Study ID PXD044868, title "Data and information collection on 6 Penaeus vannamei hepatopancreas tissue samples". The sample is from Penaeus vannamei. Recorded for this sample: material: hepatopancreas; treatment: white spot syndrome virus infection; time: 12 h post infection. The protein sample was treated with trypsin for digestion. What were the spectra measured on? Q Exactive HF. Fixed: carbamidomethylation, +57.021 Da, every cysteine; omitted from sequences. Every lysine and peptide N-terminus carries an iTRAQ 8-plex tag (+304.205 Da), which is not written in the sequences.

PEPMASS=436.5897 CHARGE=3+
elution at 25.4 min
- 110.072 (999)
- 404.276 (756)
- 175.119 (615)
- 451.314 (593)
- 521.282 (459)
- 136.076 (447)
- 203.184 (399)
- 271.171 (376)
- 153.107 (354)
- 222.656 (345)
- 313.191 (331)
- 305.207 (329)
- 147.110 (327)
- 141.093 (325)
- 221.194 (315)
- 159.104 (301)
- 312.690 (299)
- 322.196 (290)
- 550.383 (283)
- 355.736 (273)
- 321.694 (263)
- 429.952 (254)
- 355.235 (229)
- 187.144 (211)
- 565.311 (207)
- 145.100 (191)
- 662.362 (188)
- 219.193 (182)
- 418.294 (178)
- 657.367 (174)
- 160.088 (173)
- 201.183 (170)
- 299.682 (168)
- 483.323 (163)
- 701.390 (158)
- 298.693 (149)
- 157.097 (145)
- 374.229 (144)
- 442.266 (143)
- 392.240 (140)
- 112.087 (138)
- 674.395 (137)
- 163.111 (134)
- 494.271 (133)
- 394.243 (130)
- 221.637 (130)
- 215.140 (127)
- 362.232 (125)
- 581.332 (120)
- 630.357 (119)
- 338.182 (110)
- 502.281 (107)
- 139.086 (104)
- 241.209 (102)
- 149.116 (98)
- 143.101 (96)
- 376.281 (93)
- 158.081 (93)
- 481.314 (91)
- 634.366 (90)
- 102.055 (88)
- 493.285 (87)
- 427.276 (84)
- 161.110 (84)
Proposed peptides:
- SEITELRR	0.98
Mods: only the fixed ones
Theoretical neutral mass: 1306.7512 Da
Intensity explained: 17%
Bond coverage: 5 of 7
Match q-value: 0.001
Stretches of unproven order: T4-E5, L6-R7
Interpreted peaks:
175.12: y1
222.66: y3++
674.40: y5
394.24: y6++
392.24: b1
521.28: b2
634.37: b3
427.28: y3-NH3
657.37: y5-NH3
493.29: a2
102.06: imm. E
112.09: imm. R-NH3